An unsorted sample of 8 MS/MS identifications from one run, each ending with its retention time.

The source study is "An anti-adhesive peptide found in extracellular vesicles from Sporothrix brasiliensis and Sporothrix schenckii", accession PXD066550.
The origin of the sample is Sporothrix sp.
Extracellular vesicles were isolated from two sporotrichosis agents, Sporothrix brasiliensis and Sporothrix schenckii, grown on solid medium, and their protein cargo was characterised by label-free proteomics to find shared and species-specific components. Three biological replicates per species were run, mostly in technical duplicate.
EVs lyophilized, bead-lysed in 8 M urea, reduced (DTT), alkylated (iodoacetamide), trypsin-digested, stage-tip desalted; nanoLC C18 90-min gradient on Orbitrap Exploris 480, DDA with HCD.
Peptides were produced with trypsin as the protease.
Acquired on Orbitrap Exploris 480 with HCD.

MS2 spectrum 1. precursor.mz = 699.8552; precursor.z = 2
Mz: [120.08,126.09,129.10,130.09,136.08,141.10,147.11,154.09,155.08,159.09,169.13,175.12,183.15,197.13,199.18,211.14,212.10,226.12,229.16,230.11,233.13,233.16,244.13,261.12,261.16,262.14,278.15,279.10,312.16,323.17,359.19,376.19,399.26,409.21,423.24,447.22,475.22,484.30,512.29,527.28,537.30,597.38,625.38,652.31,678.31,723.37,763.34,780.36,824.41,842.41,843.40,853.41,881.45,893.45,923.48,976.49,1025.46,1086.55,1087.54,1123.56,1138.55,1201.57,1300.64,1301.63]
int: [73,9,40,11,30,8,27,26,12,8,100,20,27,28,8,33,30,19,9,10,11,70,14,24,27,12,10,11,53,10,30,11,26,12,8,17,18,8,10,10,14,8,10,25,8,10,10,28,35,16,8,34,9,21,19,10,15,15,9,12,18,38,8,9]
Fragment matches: y1 +K 147.11; y2 +N(+0.98) 262.14; y3 +P 359.19; y7 853.41; y9 +GD 1025.46; y10 +I 1138.55; b2 +FI 261.16; b8 893.45; y1-18 129.10; y1-17 130.09; y2-18 244.13; a2 233.16; imm. F 120.08; imm. Y 136.08
Candidates:
1. FIIGDPSYFPN(+0.98)K | 0.99
Retention time: 80.4 min

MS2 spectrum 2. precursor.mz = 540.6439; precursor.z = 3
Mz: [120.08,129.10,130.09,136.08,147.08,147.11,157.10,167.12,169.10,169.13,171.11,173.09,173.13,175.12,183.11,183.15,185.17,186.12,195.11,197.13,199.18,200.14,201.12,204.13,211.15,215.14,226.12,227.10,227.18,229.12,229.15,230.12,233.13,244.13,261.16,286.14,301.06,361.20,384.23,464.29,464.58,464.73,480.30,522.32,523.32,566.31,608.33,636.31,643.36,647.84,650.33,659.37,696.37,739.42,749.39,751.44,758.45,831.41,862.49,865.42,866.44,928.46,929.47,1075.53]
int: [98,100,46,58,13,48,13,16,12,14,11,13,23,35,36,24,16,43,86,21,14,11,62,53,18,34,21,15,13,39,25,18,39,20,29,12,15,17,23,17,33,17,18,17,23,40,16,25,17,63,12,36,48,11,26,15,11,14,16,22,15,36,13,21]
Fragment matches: y1 +K 147.11; y2 +N 261.16; y6 659.37; y7 +V 758.45; b2 +VG 157.10; b6 636.31; b7 +I 749.39; b8 +L 862.49; y1-17 130.09; y2-17 244.13; a2 129.10; int. GDL 286.14
Candidates:
1. VGNDHLILVGDLINK | 0.99
Retention time: 80.9 min

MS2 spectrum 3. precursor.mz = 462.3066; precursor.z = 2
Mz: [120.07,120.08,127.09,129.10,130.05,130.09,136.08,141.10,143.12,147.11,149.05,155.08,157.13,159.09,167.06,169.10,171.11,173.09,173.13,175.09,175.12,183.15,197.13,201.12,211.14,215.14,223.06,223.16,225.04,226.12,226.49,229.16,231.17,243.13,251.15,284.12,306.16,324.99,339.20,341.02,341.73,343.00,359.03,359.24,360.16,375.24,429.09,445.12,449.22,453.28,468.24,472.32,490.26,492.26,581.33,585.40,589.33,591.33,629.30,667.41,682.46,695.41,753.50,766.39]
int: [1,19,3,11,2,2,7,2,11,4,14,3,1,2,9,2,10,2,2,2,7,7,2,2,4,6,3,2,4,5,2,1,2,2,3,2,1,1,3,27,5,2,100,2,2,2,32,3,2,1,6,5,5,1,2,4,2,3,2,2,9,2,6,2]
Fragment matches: y1 +R 175.12; y3 +LA 359.24; y4 +L 472.32; y5 +L 585.40; y6 +P 682.46; y6(2+) 341.73; y7 +A 753.50; b2 +AV 171.11; b4 +AP 339.20; a2 143.12
Candidates:
1. AVAPLLLAR | 0.99
Retention time: 62.4 min

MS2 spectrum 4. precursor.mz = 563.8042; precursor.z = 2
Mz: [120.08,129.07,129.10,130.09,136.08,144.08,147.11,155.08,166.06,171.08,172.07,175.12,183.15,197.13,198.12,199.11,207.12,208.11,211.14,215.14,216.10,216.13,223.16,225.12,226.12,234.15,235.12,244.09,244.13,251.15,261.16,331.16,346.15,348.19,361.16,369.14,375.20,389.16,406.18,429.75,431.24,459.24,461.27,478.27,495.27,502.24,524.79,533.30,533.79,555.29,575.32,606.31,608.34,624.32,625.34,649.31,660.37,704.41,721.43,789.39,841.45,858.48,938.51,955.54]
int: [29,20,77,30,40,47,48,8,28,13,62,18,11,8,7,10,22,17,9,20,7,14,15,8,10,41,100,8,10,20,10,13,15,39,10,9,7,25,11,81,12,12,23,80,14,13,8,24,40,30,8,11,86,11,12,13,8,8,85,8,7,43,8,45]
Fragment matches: y1 +K 147.11; y2 +S 234.15; y3 +N 348.19; y4 +L 461.27; y5 +F 608.34; y6 +I 721.43; y7 +H 858.48; y7(2+) 429.75; y8 +P 955.54; y8(2+) 478.27; b1 +(+43.01)-Q 172.07; b3 +PH 406.18; y1-18 129.10; y1-17 130.09; y2-18 216.13; y3-17 331.16; y8-17 938.51; b3-17 389.16; b4-17 502.24; b5-17 649.31; a1 144.08; precursor-17(2+) 555.29; int. PH-28 207.12; int. HI-28 223.16; int. PH 235.12; int. HI 251.15; int. IF 261.16; int. FLN 375.20; int. PHIF 495.27; imm. F 120.08
Candidates:
1. (+43.01)-QPHIFLNSK | 0.85
2. another sequence or form | 0.15
Retention time: 50.1 min

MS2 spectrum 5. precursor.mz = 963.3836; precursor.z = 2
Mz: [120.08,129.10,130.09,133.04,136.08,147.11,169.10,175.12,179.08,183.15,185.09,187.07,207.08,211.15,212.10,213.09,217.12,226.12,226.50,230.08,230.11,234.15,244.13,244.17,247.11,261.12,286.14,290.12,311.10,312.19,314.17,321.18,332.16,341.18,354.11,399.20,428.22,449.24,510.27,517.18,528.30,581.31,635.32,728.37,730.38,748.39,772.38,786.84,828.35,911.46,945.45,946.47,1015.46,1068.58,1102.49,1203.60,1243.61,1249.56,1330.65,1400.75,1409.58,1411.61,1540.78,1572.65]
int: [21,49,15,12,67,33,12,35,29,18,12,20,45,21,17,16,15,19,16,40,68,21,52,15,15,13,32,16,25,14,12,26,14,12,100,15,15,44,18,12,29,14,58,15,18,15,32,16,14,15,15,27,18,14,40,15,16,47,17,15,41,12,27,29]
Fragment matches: y1 +K 147.11; y2 +S 234.15; y3 +S 321.18; y5 +GA 449.24; y6 +W 635.32; y7 +H 772.38; y9 +NE 1015.46; y10 +S 1102.49; y11 +F 1249.56; y12 +C(+57.02) 1409.58; y13 +Y 1572.65; y13(2+) 786.84; b1 +(+43.01)-Y 207.08; b2 +M(+15.99) 354.11; b3 +Y 517.18; y1-18 129.10; y1-17 130.09; y2-17 217.12; b2-64 290.12; a1 179.08; imm. F 120.08; imm. C(cam) 133.04; imm. Y 136.08
Candidates:
1. (+43.01)-YM(+15.99)YC(+57.02)FSNEHWGASSK | 0.90
Retention time: 70.3 min

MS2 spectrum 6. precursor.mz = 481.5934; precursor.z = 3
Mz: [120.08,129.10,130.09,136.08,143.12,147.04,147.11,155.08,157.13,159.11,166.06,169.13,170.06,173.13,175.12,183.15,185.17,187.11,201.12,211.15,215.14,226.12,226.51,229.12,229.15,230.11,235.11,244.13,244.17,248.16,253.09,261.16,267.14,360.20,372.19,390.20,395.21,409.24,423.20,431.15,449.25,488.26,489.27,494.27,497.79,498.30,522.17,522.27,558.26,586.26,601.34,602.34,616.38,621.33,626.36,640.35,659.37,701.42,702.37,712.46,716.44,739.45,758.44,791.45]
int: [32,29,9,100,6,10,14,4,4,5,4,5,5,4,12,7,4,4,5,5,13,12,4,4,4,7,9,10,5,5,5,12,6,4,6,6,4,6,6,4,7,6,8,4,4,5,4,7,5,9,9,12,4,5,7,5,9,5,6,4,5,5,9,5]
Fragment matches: y1 +K 147.11; y2 +N 261.16; y3 +E 390.20; y4 +V 489.27; y5 +L 602.34; y6 +G 659.37; y7 +V 758.44; y9(2+) +HV 497.79; y12(2+) +GLN(+0.98) 640.35; b5 586.26; y1-18 129.10; y1-17 130.09; y2-17 244.13; y3-18 372.19; int. GLN(+0.98)H 423.20; imm. Y 136.08
Candidates:
1. YGLN(+0.98)HVVGLVENK | 0.95
Retention time: 68.4 min

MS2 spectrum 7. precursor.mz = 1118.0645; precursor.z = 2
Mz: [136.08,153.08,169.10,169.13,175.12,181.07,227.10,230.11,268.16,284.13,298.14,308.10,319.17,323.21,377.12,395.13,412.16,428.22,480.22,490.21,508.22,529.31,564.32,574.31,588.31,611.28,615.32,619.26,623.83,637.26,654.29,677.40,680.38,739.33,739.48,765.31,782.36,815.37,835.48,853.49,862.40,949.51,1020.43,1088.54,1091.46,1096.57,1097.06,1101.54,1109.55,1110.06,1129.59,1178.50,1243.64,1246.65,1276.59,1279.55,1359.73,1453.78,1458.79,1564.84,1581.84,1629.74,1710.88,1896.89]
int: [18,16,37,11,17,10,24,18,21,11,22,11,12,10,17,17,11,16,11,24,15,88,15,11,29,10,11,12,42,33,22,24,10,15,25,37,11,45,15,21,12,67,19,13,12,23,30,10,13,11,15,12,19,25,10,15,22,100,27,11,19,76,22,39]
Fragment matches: y1 +R 175.12; y3 +SG 319.17; y5 +PL 529.31; y8 +NPI 853.49; y10 +FE 1129.59; y11 +N 1243.64; y13 +PI 1453.78; y14 +Q 1581.84; y15 +E 1710.88; b1 +(+43.01)-H 181.07; b6 654.29; y8-18 835.48; b7-17 765.31; a1 153.08; precursor-17(2+) 1109.55
Candidates:
1. (+43.01)-HGSSIEQPINFENPIPLSGR | 0.90
Retention time: 85.9 min

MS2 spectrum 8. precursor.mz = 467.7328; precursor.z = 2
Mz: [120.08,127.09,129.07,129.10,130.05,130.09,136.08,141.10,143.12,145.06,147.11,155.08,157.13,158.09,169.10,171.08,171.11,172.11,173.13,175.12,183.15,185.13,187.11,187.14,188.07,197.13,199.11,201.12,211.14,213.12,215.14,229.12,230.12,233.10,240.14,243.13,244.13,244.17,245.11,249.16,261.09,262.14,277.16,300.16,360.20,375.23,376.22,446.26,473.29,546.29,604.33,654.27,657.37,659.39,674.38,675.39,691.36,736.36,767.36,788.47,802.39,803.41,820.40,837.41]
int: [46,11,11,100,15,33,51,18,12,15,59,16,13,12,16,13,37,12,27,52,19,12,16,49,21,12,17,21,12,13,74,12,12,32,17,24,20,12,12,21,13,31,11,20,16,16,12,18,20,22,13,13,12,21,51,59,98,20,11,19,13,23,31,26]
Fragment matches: y1 +K 147.11; y2 +D 262.14; y3 +I 375.23; y4 +A 446.26; y6 +DI 674.38; y7 +E 803.41; b2 +ME 261.09; y1-18 129.10; y1-17 130.09; y2-18 244.13; y2-17 245.11; a2 233.10
Candidates:
1. MEDIAIDK | 0.99
Retention time: 36.9 min